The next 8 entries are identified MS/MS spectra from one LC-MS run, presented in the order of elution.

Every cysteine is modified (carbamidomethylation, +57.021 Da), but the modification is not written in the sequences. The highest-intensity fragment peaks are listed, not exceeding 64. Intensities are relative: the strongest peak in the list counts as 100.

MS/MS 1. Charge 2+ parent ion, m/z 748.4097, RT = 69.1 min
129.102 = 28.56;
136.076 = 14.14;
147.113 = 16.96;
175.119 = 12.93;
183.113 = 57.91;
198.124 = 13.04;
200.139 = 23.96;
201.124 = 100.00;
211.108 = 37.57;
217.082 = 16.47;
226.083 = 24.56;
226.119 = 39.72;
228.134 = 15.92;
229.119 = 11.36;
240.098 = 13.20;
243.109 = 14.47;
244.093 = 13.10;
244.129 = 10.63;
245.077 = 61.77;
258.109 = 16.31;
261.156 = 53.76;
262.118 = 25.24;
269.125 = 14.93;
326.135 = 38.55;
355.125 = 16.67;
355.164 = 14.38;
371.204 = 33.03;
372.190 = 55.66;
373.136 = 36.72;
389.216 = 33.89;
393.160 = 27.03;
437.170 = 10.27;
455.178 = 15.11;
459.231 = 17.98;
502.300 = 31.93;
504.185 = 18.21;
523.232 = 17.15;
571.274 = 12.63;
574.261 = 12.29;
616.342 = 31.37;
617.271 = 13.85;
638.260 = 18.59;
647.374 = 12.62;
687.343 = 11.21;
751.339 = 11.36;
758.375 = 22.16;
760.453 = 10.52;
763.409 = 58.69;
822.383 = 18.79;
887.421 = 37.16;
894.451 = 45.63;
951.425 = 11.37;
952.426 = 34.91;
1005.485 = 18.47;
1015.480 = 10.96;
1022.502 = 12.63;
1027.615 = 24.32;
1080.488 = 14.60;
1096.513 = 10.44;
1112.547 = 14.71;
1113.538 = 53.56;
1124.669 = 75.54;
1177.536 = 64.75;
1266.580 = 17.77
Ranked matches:
1) ENQPPGIITTLNAK (0.90)
Modifications: none; Share of listed intensity explained: 21%; Observed mass: 1494.805 Da
Fragment ions:
129.102 = 28.56 [y1-H2O];
136.076 = 14.14 [none];
147.113 = 16.96 [y1];
175.119 = 12.93 [none];
183.113 = 57.91 [none];
198.124 = 13.04 [none];
200.139 = 23.96 [y2-H2O];
201.124 = 100.00 [y2-NH3];
211.108 = 37.57 [none];
217.082 = 16.47 [none];
226.083 = 24.56 [b2-H2O];
226.119 = 39.72 [none];
228.134 = 15.92 [none];
229.119 = 11.36 [none];
240.098 = 13.20 [none];
243.109 = 14.47 [none];
244.093 = 13.10 [b2];
244.129 = 10.63 [none];
245.077 = 61.77 [none];
258.109 = 16.31 [none];
261.156 = 53.76 [none];
262.118 = 25.24 [none];
269.125 = 14.93 [none];
326.135 = 38.55 [none];
355.125 = 16.67 [b3-NH3];
355.164 = 14.38 [none];
371.204 = 33.03 [none];
372.190 = 55.66 [none];
373.136 = 36.72 [none];
389.216 = 33.89 [none];
393.160 = 27.03 [none];
437.170 = 10.27 [none];
455.178 = 15.11 [none];
459.231 = 17.98 [none];
502.300 = 31.93 [none];
504.185 = 18.21 [none];
523.232 = 17.15 [none];
571.274 = 12.63 [none];
574.261 = 12.29 [none];
616.342 = 31.37 [none];
617.271 = 13.85 [none];
638.260 = 18.59 [none];
647.374 = 12.62 [y6];
687.343 = 11.21 [none];
751.339 = 11.36 [none];
758.375 = 22.16 [none];
760.453 = 10.52 [y7];
763.409 = 58.69 [none];
822.383 = 18.79 [none];
887.421 = 37.16 [none];
894.451 = 45.63 [none];
951.425 = 11.37 [none];
952.426 = 34.91 [none];
1005.485 = 18.47 [none];
1015.480 = 10.96 [none];
1022.502 = 12.63 [none];
1027.615 = 24.32 [y10];
1080.488 = 14.60 [none];
1096.513 = 10.44 [none];
1112.547 = 14.71 [none];
1113.538 = 53.56 [none];
1124.669 = 75.54 [y11];
1177.536 = 64.75 [none];
1266.580 = 17.77 [none]
Likely interfering peptide: EVDEQMFNIQNK (2+, m/z 747.85): b2 229.12, y2 261.16, y3 389.22, y4 502.30, y5 616.34, y6 763.41, y7 894.45, y8 1022.50, y10 1266.58

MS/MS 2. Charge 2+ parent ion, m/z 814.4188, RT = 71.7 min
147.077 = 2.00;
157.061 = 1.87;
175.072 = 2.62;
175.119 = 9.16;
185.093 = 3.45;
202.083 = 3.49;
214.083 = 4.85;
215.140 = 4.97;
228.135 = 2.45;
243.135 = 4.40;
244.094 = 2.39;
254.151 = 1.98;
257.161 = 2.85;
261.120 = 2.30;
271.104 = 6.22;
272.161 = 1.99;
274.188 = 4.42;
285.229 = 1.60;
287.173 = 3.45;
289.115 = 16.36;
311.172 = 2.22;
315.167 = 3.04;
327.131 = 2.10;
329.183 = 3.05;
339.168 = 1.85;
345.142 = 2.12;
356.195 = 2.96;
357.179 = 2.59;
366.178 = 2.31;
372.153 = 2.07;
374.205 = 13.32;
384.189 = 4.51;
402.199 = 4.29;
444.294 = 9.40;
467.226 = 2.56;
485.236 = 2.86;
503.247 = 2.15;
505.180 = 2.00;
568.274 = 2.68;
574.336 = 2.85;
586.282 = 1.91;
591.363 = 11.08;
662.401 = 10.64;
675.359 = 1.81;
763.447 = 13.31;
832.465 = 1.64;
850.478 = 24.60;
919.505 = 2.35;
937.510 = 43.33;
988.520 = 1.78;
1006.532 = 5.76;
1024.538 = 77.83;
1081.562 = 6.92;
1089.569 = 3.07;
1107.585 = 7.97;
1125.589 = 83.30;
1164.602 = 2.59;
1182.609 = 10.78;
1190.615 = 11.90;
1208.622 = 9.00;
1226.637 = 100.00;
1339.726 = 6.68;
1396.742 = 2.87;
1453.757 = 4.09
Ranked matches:
1) SSGGLTTSSSTAFGIVR (0.99)
Modifications: none; Share of listed intensity explained: 87%; Observed mass: 1626.823 Da
Fragment ions:
147.077 = 2.00 [a2];
157.061 = 1.87 [b2-H2O];
175.072 = 2.62 [b2];
175.119 = 9.16 [y1];
185.093 = 3.45 [none];
202.083 = 3.49 [int. SGG];
214.083 = 4.85 [b3-H2O];
215.140 = 4.97 [int. LT];
228.135 = 2.45 [int. GGL];
243.135 = 4.40 [none];
244.094 = 2.39 [none];
254.151 = 1.98 [int. GLT-H2O];
257.161 = 2.85 [y2-NH3];
261.120 = 2.30 [a4];
271.104 = 6.22 [b4-H2O];
272.161 = 1.99 [int. GLT];
274.188 = 4.42 [y2];
285.229 = 1.60 [none];
287.173 = 3.45 [none];
289.115 = 16.36 [b4];
311.172 = 2.22 [none];
315.167 = 3.04 [int. SGGL];
327.131 = 2.10 [none];
329.183 = 3.05 [int. GGLT];
339.168 = 1.85 [none];
345.142 = 2.12 [none];
356.195 = 2.96 [none];
357.179 = 2.59 [none];
366.178 = 2.31 [none];
372.153 = 2.07 [none];
374.205 = 13.32 [a5];
384.189 = 4.51 [b5-H2O];
402.199 = 4.29 [b5];
444.294 = 9.40 [y4];
467.226 = 2.56 [none];
485.236 = 2.86 [b6-H2O];
503.247 = 2.15 [b6];
505.180 = 2.00 [none];
568.274 = 2.68 [none];
574.336 = 2.85 [y5-NH3];
586.282 = 1.91 [b7-H2O];
591.363 = 11.08 [y5];
662.401 = 10.64 [y6];
675.359 = 1.81 [none];
763.447 = 13.31 [y7];
832.465 = 1.64 [y8-H2O];
850.478 = 24.60 [y8];
919.505 = 2.35 [y9-H2O];
937.510 = 43.33 [y9];
988.520 = 1.78 [none];
1006.532 = 5.76 [y10-H2O];
1024.538 = 77.83 [y10];
1081.562 = 6.92 [none];
1089.569 = 3.07 [none];
1107.585 = 7.97 [y11-H2O];
1125.589 = 83.30 [y11];
1164.602 = 2.59 [none];
1182.609 = 10.78 [none];
1190.615 = 11.90 [none];
1208.622 = 9.00 [y12-H2O];
1226.637 = 100.00 [y12];
1339.726 = 6.68 [y13];
1396.742 = 2.87 [y14];
1453.757 = 4.09 [y15]

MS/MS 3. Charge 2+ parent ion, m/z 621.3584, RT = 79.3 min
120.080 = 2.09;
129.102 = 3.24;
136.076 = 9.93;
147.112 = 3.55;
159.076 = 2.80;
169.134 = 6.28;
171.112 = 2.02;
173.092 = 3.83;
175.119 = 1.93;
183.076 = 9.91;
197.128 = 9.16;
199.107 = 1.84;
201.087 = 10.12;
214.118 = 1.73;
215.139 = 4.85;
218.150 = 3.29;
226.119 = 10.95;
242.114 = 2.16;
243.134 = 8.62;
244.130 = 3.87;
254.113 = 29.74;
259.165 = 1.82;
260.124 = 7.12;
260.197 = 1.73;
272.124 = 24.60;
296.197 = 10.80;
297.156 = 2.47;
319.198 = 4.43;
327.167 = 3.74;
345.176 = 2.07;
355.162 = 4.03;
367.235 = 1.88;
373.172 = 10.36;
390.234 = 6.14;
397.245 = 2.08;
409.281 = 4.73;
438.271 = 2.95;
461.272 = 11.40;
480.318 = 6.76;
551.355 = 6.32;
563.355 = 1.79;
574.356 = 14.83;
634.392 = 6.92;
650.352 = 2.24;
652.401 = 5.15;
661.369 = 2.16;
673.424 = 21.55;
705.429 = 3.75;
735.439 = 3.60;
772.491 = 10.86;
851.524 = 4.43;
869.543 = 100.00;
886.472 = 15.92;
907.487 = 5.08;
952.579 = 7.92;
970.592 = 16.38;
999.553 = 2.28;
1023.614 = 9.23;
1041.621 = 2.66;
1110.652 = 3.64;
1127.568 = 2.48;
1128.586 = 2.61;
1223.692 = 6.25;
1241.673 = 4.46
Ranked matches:
1) [Acetyl]-ASATPVVIAATAK (0.99)
Modifications: acetylation on the N-terminus; Share of listed intensity explained: 76%; Observed mass: 1240.702 Da
Fragment ions:
120.080 = 2.09 [none];
129.102 = 3.24 [y1-H2O];
136.076 = 9.93 [none];
147.112 = 3.55 [y1];
159.076 = 2.80 [int. SA];
169.134 = 6.28 [int. PV-CO];
171.112 = 2.02 [int. TP-CO];
173.092 = 3.83 [a2];
175.119 = 1.93 [none];
183.076 = 9.91 [b2-H2O];
197.128 = 9.16 [int. PV];
199.107 = 1.84 [int. TP];
201.087 = 10.12 [b2];
214.118 = 1.73 [none];
215.139 = 4.85 [none];
218.150 = 3.29 [y2];
226.119 = 10.95 [none];
242.114 = 2.16 [int. SAT-H2O];
243.134 = 8.62 [none];
244.130 = 3.87 [a3];
254.113 = 29.74 [b3-H2O];
259.165 = 1.82 [none];
260.124 = 7.12 [int. SAT];
260.197 = 1.73 [none];
272.124 = 24.60 [b3];
296.197 = 10.80 [int. PVV];
297.156 = 2.47 [none];
319.198 = 4.43 [y3];
327.167 = 3.74 [none];
345.176 = 2.07 [a4];
355.162 = 4.03 [b4-H2O];
367.235 = 1.88 [none];
373.172 = 10.36 [b4];
390.234 = 6.14 [y4];
397.245 = 2.08 [int. TPVV];
409.281 = 4.73 [int. PVVI];
438.271 = 2.95 [none];
461.272 = 11.40 [y5];
480.318 = 6.76 [int. PVVIA];
551.355 = 6.32 [int. PVVIAA];
563.355 = 1.79 [none];
574.356 = 14.83 [y6];
634.392 = 6.92 [none];
650.352 = 2.24 [b7-H2O];
652.401 = 5.15 [none];
661.369 = 2.16 [none];
673.424 = 21.55 [y7];
705.429 = 3.75 [none];
735.439 = 3.60 [none];
772.491 = 10.86 [y8];
851.524 = 4.43 [none];
869.543 = 100.00 [y9];
886.472 = 15.92 [none];
907.487 = 5.08 [none];
952.579 = 7.92 [y10-H2O];
970.592 = 16.38 [y10];
999.553 = 2.28 [none];
1023.614 = 9.23 [y11-H2O];
1041.621 = 2.66 [y11];
1110.652 = 3.64 [y12-H2O];
1127.568 = 2.48 [none];
1128.586 = 2.61 [none];
1223.692 = 6.25 [none];
1241.673 = 4.46 [none]

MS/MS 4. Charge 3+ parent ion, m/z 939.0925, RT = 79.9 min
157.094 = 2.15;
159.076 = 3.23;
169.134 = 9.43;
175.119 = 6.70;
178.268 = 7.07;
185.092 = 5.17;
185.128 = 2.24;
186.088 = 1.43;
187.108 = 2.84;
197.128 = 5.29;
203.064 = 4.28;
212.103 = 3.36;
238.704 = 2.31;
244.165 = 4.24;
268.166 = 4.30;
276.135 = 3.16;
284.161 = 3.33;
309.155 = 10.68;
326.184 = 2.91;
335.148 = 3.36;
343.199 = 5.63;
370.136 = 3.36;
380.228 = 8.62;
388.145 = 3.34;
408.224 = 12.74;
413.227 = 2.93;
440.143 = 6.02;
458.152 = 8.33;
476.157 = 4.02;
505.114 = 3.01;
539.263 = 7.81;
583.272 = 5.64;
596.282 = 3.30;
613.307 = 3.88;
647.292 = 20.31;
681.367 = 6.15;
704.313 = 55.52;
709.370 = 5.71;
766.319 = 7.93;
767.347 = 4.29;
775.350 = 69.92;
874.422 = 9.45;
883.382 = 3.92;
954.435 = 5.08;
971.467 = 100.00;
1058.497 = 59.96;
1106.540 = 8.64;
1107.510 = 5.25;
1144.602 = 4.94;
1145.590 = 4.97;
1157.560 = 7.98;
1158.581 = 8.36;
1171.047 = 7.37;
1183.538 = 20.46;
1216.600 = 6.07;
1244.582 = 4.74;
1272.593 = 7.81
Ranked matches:
1) SDDGTPPNVMGLSSGQDVSPVAGPSGACR (0.90)
Modifications: only the fixed ones; Share of listed intensity explained: 74%; Observed mass: 2814.256 Da
Fragment ions:
157.094 = 2.15 [none];
159.076 = 3.23 [int. GT];
169.134 = 9.43 [int. PV-CO];
175.119 = 6.70 [y1];
178.268 = 7.07 [none];
185.092 = 5.17 [int. SP];
185.128 = 2.24 [none];
186.088 = 1.43 [int. GQ];
187.108 = 2.84 [int. VS];
197.128 = 5.29 [int. PV];
203.064 = 4.28 [b2];
212.103 = 3.36 [int. PN];
238.704 = 2.31 [none];
244.165 = 4.24 [none];
268.166 = 4.30 [int. PVA];
276.135 = 3.16 [none];
284.161 = 3.33 [int. VSP];
309.155 = 10.68 [int. PPN];
326.184 = 2.91 [none];
335.148 = 3.36 [y2];
343.199 = 5.63 [none];
370.136 = 3.36 [none];
380.228 = 8.62 [none];
388.145 = 3.34 [int. SGQD];
408.224 = 12.74 [int. PPNV];
413.227 = 2.93 [none];
440.143 = 6.02 [none];
458.152 = 8.33 [b5-H2O];
476.157 = 4.02 [b5];
505.114 = 3.01 [none];
539.263 = 7.81 [int. PPNVM];
583.272 = 5.64 [none];
596.282 = 3.30 [int. PPNVMG];
613.307 = 3.88 [none];
647.292 = 20.31 [y6];
681.367 = 6.15 [none];
704.313 = 55.52 [y7];
709.370 = 5.71 [none];
766.319 = 7.93 [none];
767.347 = 4.29 [none];
775.350 = 69.92 [y8];
874.422 = 9.45 [y9];
883.382 = 3.92 [b9];
954.435 = 5.08 [y10-NH3];
971.467 = 100.00 [y10];
1058.497 = 59.96 [y11];
1106.540 = 8.64 [none];
1107.510 = 5.25 [none];
1144.602 = 4.94 [none];
1145.590 = 4.97 [none];
1157.560 = 7.98 [y12];
1158.581 = 8.36 [none];
1171.047 = 7.37 [none];
1183.538 = 20.46 [none];
1216.600 = 6.07 [none];
1244.582 = 4.74 [none];
1272.593 = 7.81 [y13]

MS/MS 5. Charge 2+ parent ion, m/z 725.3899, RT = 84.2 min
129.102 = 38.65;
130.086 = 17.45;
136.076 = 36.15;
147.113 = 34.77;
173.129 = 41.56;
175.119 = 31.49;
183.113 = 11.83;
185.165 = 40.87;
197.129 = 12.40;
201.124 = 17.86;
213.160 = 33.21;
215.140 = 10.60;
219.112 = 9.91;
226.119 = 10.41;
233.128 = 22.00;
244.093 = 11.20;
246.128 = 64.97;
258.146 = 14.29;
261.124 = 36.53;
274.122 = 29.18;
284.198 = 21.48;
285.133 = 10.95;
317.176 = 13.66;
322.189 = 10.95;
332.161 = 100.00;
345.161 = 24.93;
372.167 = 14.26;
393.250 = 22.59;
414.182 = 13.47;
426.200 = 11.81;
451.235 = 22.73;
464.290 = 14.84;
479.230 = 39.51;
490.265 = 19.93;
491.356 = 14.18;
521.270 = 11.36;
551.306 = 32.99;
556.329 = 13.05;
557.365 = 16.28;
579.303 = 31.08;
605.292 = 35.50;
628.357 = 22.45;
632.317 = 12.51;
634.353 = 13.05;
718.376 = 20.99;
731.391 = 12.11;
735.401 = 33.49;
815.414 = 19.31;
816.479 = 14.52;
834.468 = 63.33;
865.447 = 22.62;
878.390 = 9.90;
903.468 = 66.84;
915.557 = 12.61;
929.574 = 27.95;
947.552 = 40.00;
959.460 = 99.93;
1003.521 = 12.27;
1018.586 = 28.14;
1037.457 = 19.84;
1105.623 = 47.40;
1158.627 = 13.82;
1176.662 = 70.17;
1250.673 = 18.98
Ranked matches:
1) CLASAIVTITTSGR (0.99)
Modifications: only the fixed ones; Share of listed intensity explained: 30%; Observed mass: 1448.765 Da
Fragment ions:
129.102 = 38.65 [none];
130.086 = 17.45 [none];
136.076 = 36.15 [none];
147.113 = 34.77 [none];
173.129 = 41.56 [none];
175.119 = 31.49 [y1];
183.113 = 11.83 [none];
185.165 = 40.87 [none];
197.129 = 12.40 [none];
201.124 = 17.86 [none];
213.160 = 33.21 [none];
215.140 = 10.60 [none];
219.112 = 9.91 [none];
226.119 = 10.41 [none];
233.128 = 22.00 [none];
244.093 = 11.20 [none];
246.128 = 64.97 [a2];
258.146 = 14.29 [none];
261.124 = 36.53 [none];
274.122 = 29.18 [b2];
284.198 = 21.48 [int. AIV];
285.133 = 10.95 [none];
317.176 = 13.66 [none];
322.189 = 10.95 [none];
332.161 = 100.00 [none];
345.161 = 24.93 [b3];
372.167 = 14.26 [none];
393.250 = 22.59 [none];
414.182 = 13.47 [b4-H2O];
426.200 = 11.81 [none];
451.235 = 22.73 [none];
464.290 = 14.84 [none];
479.230 = 39.51 [none];
490.265 = 19.93 [none];
491.356 = 14.18 [none];
521.270 = 11.36 [y5];
551.306 = 32.99 [none];
556.329 = 13.05 [none];
557.365 = 16.28 [none];
579.303 = 31.08 [none];
605.292 = 35.50 [none];
628.357 = 22.45 [none];
632.317 = 12.51 [none];
634.353 = 13.05 [y6];
718.376 = 20.99 [y7-NH3];
731.391 = 12.11 [none];
735.401 = 33.49 [y7];
815.414 = 19.31 [none];
816.479 = 14.52 [none];
834.468 = 63.33 [y8];
865.447 = 22.62 [none];
878.390 = 9.90 [none];
903.468 = 66.84 [none];
915.557 = 12.61 [none];
929.574 = 27.95 [none];
947.552 = 40.00 [y9];
959.460 = 99.93 [none];
1003.521 = 12.27 [none];
1018.586 = 28.14 [y10];
1037.457 = 19.84 [none];
1105.623 = 47.40 [y11];
1158.627 = 13.82 [none];
1176.662 = 70.17 [y12];
1250.673 = 18.98 [none]

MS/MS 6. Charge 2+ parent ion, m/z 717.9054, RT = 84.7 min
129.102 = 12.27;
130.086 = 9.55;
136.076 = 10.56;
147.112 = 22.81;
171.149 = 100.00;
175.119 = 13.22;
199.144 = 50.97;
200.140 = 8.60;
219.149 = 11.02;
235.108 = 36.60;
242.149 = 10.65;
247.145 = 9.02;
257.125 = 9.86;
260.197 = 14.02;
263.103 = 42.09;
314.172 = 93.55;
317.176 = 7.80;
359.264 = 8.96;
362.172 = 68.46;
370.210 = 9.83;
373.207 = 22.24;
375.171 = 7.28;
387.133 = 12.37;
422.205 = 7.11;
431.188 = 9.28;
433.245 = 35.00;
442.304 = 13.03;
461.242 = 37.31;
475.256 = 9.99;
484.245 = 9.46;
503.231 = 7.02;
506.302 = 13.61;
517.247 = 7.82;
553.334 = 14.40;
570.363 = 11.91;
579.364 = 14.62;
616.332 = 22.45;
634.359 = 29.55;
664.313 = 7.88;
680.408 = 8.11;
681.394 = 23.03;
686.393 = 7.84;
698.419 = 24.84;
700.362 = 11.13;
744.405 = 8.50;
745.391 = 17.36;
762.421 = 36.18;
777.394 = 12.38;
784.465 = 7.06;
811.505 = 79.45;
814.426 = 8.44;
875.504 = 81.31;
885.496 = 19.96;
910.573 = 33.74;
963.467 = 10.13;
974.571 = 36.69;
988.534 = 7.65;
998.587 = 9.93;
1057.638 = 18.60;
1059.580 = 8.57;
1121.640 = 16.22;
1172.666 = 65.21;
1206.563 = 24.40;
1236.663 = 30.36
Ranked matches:
1) VVDFVLQQM[Oxidation]VLK (0.99)
Modifications: oxidation on M9; Share of listed intensity explained: 77%; Observed mass: 1433.796 Da
Fragment ions:
129.102 = 12.27 [y1-H2O];
130.086 = 9.55 [y1-NH3];
136.076 = 10.56 [none];
147.112 = 22.81 [y1];
171.149 = 100.00 [a2];
175.119 = 13.22 [none];
199.144 = 50.97 [b2];
200.140 = 8.60 [none];
219.149 = 11.02 [int. FV-CO];
235.108 = 36.60 [int. DF-CO];
242.149 = 10.65 [int. LQ];
247.145 = 9.02 [int. FV];
257.125 = 9.86 [int. QQ];
260.197 = 14.02 [y2];
263.103 = 42.09 [int. DF];
314.172 = 93.55 [b3];
317.176 = 7.80 [none];
359.264 = 8.96 [y3];
362.172 = 68.46 [int. VDF];
370.210 = 9.83 [int. LQQ];
373.207 = 22.24 [none];
375.171 = 7.28 [int. QM[Oxidation]V];
387.133 = 12.37 [none];
422.205 = 7.11 [none];
431.188 = 9.28 [none];
433.245 = 35.00 [a4];
442.304 = 13.03 [y4-CH4SO];
461.242 = 37.31 [b4];
475.256 = 9.99 [int. DFVL];
484.245 = 9.46 [none];
503.231 = 7.02 [int. QQM[Oxidation]V];
506.302 = 13.61 [y4];
517.247 = 7.82 [int. LQQM[Oxidation]];
553.334 = 14.40 [none];
570.363 = 11.91 [y5-CH4SO];
579.364 = 14.62 [none];
616.332 = 22.45 [none];
634.359 = 29.55 [y5];
664.313 = 7.88 [none];
680.408 = 8.11 [none];
681.394 = 23.03 [none];
686.393 = 7.84 [none];
698.419 = 24.84 [y6-CH4SO];
700.362 = 11.13 [none];
744.405 = 8.50 [none];
745.391 = 17.36 [y6-NH3];
762.421 = 36.18 [y6];
777.394 = 12.38 [none];
784.465 = 7.06 [none];
811.505 = 79.45 [y7-CH4SO];
814.426 = 8.44 [none];
875.504 = 81.31 [y7];
885.496 = 19.96 [none];
910.573 = 33.74 [y8-CH4SO];
963.467 = 10.13 [none];
974.571 = 36.69 [y8];
988.534 = 7.65 [none];
998.587 = 9.93 [none];
1057.638 = 18.60 [y9-CH4SO];
1059.580 = 8.57 [none];
1121.640 = 16.22 [y9];
1172.666 = 65.21 [y10-CH4SO];
1206.563 = 24.40 [none];
1236.663 = 30.36 [y10]

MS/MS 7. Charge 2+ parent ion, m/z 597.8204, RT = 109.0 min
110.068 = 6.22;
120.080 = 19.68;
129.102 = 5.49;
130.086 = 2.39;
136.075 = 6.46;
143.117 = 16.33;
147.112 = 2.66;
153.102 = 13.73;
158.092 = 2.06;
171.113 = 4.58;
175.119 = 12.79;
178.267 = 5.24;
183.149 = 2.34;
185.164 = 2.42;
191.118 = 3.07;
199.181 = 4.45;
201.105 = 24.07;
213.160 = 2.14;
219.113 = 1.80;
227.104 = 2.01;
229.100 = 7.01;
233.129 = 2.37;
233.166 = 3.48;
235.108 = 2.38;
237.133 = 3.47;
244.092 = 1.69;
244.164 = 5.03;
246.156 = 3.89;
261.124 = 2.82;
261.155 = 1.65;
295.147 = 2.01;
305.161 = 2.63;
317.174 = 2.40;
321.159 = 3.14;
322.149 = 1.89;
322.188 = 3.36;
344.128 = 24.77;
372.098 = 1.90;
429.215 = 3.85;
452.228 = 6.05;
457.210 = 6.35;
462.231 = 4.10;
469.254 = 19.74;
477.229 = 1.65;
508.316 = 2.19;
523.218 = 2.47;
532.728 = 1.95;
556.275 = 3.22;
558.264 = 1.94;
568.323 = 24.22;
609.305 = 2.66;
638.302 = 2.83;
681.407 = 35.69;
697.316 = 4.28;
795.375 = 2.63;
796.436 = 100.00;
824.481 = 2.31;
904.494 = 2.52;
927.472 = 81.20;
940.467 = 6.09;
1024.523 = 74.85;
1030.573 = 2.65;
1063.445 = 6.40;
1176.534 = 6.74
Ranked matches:
1) GLPMDLVFFR (0.99)
Modifications: none; Share of listed intensity explained: 78%; Observed mass: 1193.626 Da
Fragment ions:
110.068 = 6.22 [none];
120.080 = 19.68 [imm. F];
129.102 = 5.49 [none];
130.086 = 2.39 [none];
136.075 = 6.46 [none];
143.117 = 16.33 [a2];
147.112 = 2.66 [none];
153.102 = 13.73 [b2-H2O];
158.092 = 2.06 [y1-NH3];
171.113 = 4.58 [b2];
175.119 = 12.79 [y1];
178.267 = 5.24 [none];
183.149 = 2.34 [none];
185.164 = 2.42 [int. LV-CO];
191.118 = 3.07 [none];
199.181 = 4.45 [none];
201.105 = 24.07 [int. PM-CO];
213.160 = 2.14 [int. LV];
219.113 = 1.80 [none];
227.104 = 2.01 [none];
229.100 = 7.01 [int. PM];
233.129 = 2.37 [none];
233.166 = 3.48 [none];
235.108 = 2.38 [none];
237.133 = 3.47 [none];
244.092 = 1.69 [none];
244.164 = 5.03 [none];
246.156 = 3.89 [none];
261.124 = 2.82 [none];
261.155 = 1.65 [none];
295.147 = 2.01 [none];
305.161 = 2.63 [y2-NH3];
317.174 = 2.40 [none];
321.159 = 3.14 [none];
322.149 = 1.89 [none];
322.188 = 3.36 [y2];
344.128 = 24.77 [int. PMD];
372.098 = 1.90 [none];
429.215 = 3.85 [none];
452.228 = 6.05 [y3-NH3];
457.210 = 6.35 [int. LPMD];
462.231 = 4.10 [none];
469.254 = 19.74 [y3];
477.229 = 1.65 [none];
508.316 = 2.19 [none];
523.218 = 2.47 [none];
532.728 = 1.95 [none];
556.275 = 3.22 [int. PMDLV];
558.264 = 1.94 [none];
568.323 = 24.22 [y4];
609.305 = 2.66 [b6-H2O];
638.302 = 2.83 [none];
681.407 = 35.69 [y5];
697.316 = 4.28 [none];
795.375 = 2.63 [none];
796.436 = 100.00 [y6];
824.481 = 2.31 [none];
904.494 = 2.52 [none];
927.472 = 81.20 [y7];
940.467 = 6.09 [none];
1024.523 = 74.85 [y8];
1030.573 = 2.65 [none];
1063.445 = 6.40 [none];
1176.534 = 6.74 [none]

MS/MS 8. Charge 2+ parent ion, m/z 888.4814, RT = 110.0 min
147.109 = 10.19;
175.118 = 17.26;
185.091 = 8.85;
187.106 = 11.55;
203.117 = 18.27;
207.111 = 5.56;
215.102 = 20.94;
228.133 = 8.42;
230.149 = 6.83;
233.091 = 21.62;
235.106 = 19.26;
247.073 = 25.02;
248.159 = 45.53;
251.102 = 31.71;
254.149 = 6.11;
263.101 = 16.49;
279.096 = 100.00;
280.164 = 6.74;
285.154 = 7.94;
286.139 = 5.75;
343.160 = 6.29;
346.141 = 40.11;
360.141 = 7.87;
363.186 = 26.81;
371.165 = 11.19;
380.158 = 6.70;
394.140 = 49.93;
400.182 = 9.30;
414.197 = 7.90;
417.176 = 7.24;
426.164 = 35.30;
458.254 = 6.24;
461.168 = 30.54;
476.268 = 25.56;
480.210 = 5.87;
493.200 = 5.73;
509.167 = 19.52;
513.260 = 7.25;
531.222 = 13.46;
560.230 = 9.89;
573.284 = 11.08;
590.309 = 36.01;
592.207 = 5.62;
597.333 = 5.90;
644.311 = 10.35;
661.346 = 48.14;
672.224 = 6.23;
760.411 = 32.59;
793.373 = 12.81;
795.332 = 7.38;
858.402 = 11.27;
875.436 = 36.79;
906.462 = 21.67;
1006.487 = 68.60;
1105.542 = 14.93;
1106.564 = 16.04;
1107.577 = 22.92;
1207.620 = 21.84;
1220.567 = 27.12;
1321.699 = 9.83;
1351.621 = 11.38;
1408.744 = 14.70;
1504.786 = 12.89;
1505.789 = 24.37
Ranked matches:
1) GTLPSLTTVLFQEVDR (0.90)
Modifications: none; Share of listed intensity explained: 9%; Observed mass: 1774.948 Da
Fragment ions:
147.109 = 10.19 [none];
175.118 = 17.26 [y1];
185.091 = 8.85 [none];
187.106 = 11.55 [none];
203.117 = 18.27 [none];
207.111 = 5.56 [none];
215.102 = 20.94 [none];
228.133 = 8.42 [none];
230.149 = 6.83 [none];
233.091 = 21.62 [none];
235.106 = 19.26 [none];
247.073 = 25.02 [none];
248.159 = 45.53 [none];
251.102 = 31.71 [none];
254.149 = 6.11 [b3-H2O];
263.101 = 16.49 [none];
279.096 = 100.00 [none];
280.164 = 6.74 [none];
285.154 = 7.94 [none];
286.139 = 5.75 [none];
343.160 = 6.29 [none];
346.141 = 40.11 [none];
360.141 = 7.87 [none];
363.186 = 26.81 [none];
371.165 = 11.19 [none];
380.158 = 6.70 [none];
394.140 = 49.93 [none];
400.182 = 9.30 [none];
414.197 = 7.90 [none];
417.176 = 7.24 [none];
426.164 = 35.30 [none];
458.254 = 6.24 [none];
461.168 = 30.54 [none];
476.268 = 25.56 [none];
480.210 = 5.87 [none];
493.200 = 5.73 [none];
509.167 = 19.52 [none];
513.260 = 7.25 [none];
531.222 = 13.46 [none];
560.230 = 9.89 [none];
573.284 = 11.08 [none];
590.309 = 36.01 [none];
592.207 = 5.62 [none];
597.333 = 5.90 [none];
644.311 = 10.35 [none];
661.346 = 48.14 [none];
672.224 = 6.23 [none];
760.411 = 32.59 [none];
793.373 = 12.81 [y6];
795.332 = 7.38 [none];
858.402 = 11.27 [none];
875.436 = 36.79 [none];
906.462 = 21.67 [y7];
1006.487 = 68.60 [none];
1105.542 = 14.93 [none];
1106.564 = 16.04 [y9];
1107.577 = 22.92 [none];
1207.620 = 21.84 [y10];
1220.567 = 27.12 [none];
1321.699 = 9.83 [none];
1351.621 = 11.38 [none];
1408.744 = 14.70 [none];
1504.786 = 12.89 [y13];
1505.789 = 24.37 [none]
Likely interfering peptide: YDFMDVMDVANLDTK (2+, m/z 888.89): y2 248.16, b2 279.10, y3 363.19, b3 426.16, y4 476.27, y5 590.31, y6 661.35, b5 672.22, y7 760.41, y8 875.44, y10 1105.54, y11 1220.57

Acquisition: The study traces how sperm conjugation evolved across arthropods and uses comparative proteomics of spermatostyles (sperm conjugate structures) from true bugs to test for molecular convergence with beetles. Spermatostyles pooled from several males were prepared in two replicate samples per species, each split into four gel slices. The sample: organism: Cuerna striata; material: spermatostyles (pooled from several males); extract: SDS-PAGE gel slice, in-gel tryptic digest; fraction: gel slice 2. Proteins were subjected to digestion with trypsin. What were the spectra measured on? Orbitrap Fusion Lumos.